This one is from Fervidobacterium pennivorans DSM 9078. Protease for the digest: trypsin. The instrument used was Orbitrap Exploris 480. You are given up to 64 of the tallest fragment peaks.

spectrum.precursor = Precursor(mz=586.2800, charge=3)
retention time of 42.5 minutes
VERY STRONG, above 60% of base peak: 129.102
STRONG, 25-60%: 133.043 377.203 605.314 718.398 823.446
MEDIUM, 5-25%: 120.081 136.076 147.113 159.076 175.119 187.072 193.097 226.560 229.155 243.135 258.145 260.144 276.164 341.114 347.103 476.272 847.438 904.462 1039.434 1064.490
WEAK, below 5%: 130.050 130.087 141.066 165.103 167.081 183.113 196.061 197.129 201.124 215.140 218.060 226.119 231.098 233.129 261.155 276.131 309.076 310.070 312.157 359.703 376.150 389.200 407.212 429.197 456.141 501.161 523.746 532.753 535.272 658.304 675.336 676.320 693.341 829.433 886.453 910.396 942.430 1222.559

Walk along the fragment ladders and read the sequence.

The precursor is at m/z 586.2800, its charge is 3+, and its neutral mass is 1755.818 Da.

The y series is read from the C-terminus and starts from water plus a proton (19.018):
y1 147.113: +128.095 = K
y3 377.203: +230.090 = a mass that would fit E + T, or M + V
y4 476.272: +99.069 = V
y5 605.314: +129.042 = E
y6 718.398: +113.084 = L/I
y7 847.438: +129.040 = E
y8 904.462: +57.024 = G
y9 1064.490: +160.028 = C(+57.02)
y11 1222.559: +158.069 = a mass that would fit A + S, or G + T
Mass difference, last y ion to MH+: 534.27 = a stretch of undetermined residues

From a start of one proton (1.007), the b ions read from the N-terminal end:
b2 260.144: +259.137 = a mass that would fit K + M
b3 407.212: +147.068 = F
b4 535.272: +128.060 = Q
b6 693.341: +158.069 = a mass that would fit A + S, or G + T
b8 910.396: +217.055 = a mass that would fit C(+57.02) + G
b9 1039.434: +129.038 = E

The steps fix (259.137 Da)FQ(158.069 Da)C(+57.02)GELEV(230.090 Da)K, where a mass stands for residues that they leave open. I and L are not distinguished.

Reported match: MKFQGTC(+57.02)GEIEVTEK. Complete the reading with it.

Gap 259.137 -> MK (259.135)
Gap 158.069 -> GT (158.069)
Gap 230.090 -> TE (230.090)
The whole peptide comes to 1755.817 Da, against 1755.818 measured.

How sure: almost certain, 99%
Interpreted peaks: 147.113: y(1), 377.203: y(3), 476.272: y(4), 605.314: y(5), 718.398: y(6), 359.703: y(6)^2, 847.438: y(7), 904.462: y(8), 1064.490: y(9), 532.753: y(9)^2, 1222.559: y(11), 260.144: b(2), 407.212: b(3), 535.272: b(4), 693.341: b(6), 910.396: b(8), 1039.434: b(9), 129.102: y(1)-18, 130.087: y(1)-17, 258.145: y(2)-18, 829.433: y(7)-18, 886.453: y(8)-18, 523.746: y(9)-18^2, 389.200: b(3)-18, 675.336: b(6)-18, 676.320: b(6)-17, 141.066: internal-GT-18, 159.076: internal-GT, 183.113: internal-VT-18, 187.072: internal-GE, 201.124: internal-VT, 215.140: internal-EI-28, 218.060: internal-C(+57.02)G, 231.098: internal-TE, 243.135: internal-EI, 347.103: internal-C(+57.02)GE, 429.197: internal-GEIE, 120.081: immonium F, 133.043: immonium C(cam)